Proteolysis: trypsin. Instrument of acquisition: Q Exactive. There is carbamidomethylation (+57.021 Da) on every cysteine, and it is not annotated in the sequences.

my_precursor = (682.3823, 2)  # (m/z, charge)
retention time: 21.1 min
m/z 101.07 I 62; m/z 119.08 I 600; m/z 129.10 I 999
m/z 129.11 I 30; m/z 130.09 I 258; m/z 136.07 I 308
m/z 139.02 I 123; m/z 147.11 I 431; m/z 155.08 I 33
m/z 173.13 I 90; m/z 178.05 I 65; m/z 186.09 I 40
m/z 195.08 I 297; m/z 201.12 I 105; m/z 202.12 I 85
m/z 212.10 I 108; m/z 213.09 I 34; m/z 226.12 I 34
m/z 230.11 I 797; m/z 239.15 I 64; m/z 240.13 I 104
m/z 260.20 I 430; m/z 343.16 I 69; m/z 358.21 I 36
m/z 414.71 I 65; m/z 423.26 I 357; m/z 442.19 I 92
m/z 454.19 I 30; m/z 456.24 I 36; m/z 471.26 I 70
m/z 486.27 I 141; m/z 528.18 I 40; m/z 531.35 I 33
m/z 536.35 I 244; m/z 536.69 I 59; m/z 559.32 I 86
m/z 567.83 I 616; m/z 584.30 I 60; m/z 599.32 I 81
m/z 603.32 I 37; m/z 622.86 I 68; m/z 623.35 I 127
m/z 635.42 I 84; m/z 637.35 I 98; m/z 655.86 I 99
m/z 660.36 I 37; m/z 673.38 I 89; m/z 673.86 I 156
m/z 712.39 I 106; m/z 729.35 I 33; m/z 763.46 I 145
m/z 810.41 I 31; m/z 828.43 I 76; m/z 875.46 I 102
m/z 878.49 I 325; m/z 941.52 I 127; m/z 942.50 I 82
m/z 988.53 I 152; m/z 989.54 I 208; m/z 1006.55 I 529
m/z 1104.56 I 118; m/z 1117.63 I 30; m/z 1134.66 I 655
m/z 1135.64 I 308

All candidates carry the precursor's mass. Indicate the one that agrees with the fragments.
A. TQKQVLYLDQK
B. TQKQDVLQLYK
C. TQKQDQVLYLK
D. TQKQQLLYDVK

Candidate C. Looking at matched b and y ions, we get 8 for A, 12 for B, 19 for C and 9 for D.

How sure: 99%
Explained peaks: 101.07 -> Q immonium; 129.10 -> y1-H2O; 130.09 -> y1-NH3; 136.07 -> Y immonium; 147.11 -> y1; 202.12 -> a2; 212.10 -> b2-H2O; 213.09 -> b2-NH3; 230.11 -> b2; 260.20 -> y2; 343.16 -> DQV internal; 358.21 -> b3; 414.71 -> b7^2; 423.26 -> y3; 456.24 -> DQVL internal; 471.26 -> b8^2; 486.27 -> b4; 536.35 -> y4; 559.32 -> y9-NH3^2; 567.83 -> y9^2; 622.86 -> y10-H2O^2; 623.35 -> y10-NH3^2; 635.42 -> y5; 673.38 -> prec-H2O^2; 673.86 -> prec-NH3^2; 729.35 -> b6; 763.46 -> y6; 810.41 -> b7-H2O; 828.43 -> b7; 878.49 -> y7; 941.52 -> b8; 988.53 -> y8-H2O; 989.54 -> y8-NH3; 1006.55 -> y8; 1104.56 -> b9; 1117.63 -> y9-NH3; 1134.66 -> y9